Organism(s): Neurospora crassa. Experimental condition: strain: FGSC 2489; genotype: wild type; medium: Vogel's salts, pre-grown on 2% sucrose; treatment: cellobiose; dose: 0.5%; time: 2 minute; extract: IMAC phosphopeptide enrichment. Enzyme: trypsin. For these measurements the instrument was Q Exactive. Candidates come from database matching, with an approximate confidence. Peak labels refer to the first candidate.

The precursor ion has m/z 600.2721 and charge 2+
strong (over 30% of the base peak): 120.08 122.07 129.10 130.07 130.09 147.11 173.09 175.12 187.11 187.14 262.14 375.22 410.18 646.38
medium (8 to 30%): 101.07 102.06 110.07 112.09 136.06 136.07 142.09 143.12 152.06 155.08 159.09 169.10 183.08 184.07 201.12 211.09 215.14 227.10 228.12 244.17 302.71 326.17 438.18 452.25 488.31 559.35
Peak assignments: 102.06 a1+, 129.10 y1-H2O+, 130.09 y1-NH3+, 147.11 y1+, 159.09 immonium W, 173.09 a2+, 183.08 b2-H2O+, 262.14 y2+, 375.22 y3+, 488.31 y4+, 559.35 y5+, 646.38 y6+
Potential peptides: {"EAS(ph)WSAILDK": "99%"}
Bonds covered: 6 of 9
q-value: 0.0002
From protein: SAC3/GANP/THP3 conserved domain-containing protein (NCU01288, V5IMZ5)
Residues: 1515-1524
Species: Neurospora crassa
Order not fixed by the main ion series: E1-W4